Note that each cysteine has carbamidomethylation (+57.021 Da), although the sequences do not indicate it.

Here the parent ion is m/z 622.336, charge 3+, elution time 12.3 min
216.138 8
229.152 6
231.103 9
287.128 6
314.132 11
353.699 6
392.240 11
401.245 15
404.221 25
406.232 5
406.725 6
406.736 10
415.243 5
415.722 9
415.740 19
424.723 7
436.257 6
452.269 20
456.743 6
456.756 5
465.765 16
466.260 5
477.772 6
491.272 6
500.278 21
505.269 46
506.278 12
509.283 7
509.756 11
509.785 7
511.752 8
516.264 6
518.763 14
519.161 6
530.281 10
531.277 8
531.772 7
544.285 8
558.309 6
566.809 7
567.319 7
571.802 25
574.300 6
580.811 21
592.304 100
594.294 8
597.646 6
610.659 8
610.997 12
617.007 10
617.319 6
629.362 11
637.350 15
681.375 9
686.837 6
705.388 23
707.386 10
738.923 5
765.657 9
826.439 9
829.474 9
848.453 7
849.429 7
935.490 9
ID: SKGKDITVTSE[Methyl]LSTTQR 0.90
Mods: methylation on E11
Calculated mass: 1863.9902 Da
Explained intensity: 58%
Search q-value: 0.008
From protein: photosystem I (psaB, D9IXI4)
Neutral mass: 1863.986 Da
Order not shown by the fragments: S1-K2, G3-K4, D5-I6, T7-V8, T15-R17
Fragment annotation:
216.138 8 b_2+
229.152 6 none
231.103 9 none
287.128 6 none
314.132 11 none
353.699 6 none
392.240 11 none
401.245 15 b_4+
404.221 25 y_3+
406.232 5 b_8-H2O++
406.725 6 b_8-NH3++
406.736 10 none
415.243 5 b_8++
415.722 9 y_7-H2O++
415.740 19 none
424.723 7 y_7++
436.257 6 none
452.269 20 none
456.743 6 none
456.756 5 b_9-H2O++
465.765 16 b_9++
466.260 5 none
477.772 6 none
491.272 6 none
500.278 21 b_10-H2O++
505.269 46 y_4+
506.278 12 none
509.283 7 b_10++
509.756 11 y_9-H2O++
509.785 7 b_10++ 13C
511.752 8 none
516.264 6 none
518.763 14 y_9++
519.161 6 none
530.281 10 none
531.277 8 none
531.772 7 none
544.285 8 none
558.309 6 none
566.809 7 none
567.319 7 none
571.802 25 b_11-H2O++
574.300 6 y_5-H2O+
580.811 21 b_11++
592.304 100 y_5+
594.294 8 none
597.646 6 none
610.659 8 none
610.997 12 none
617.007 10 none
617.319 6 none
629.362 11 b_6+
637.350 15 b_12++
681.375 9 none
686.837 6 none
705.388 23 y_6+
707.386 10 none
738.923 5 none
765.657 9 none
826.439 9 none
829.474 9 b_8+
848.453 7 y_7+
849.429 7 none
935.490 9 y_8+

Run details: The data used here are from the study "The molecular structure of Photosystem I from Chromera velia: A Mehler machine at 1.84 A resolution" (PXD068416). Sample from Chromera velia. Recorded for this sample: extract: in-gel tryptic digest. Protein cleavage by trypsin. Instrument | timsTOF SCP.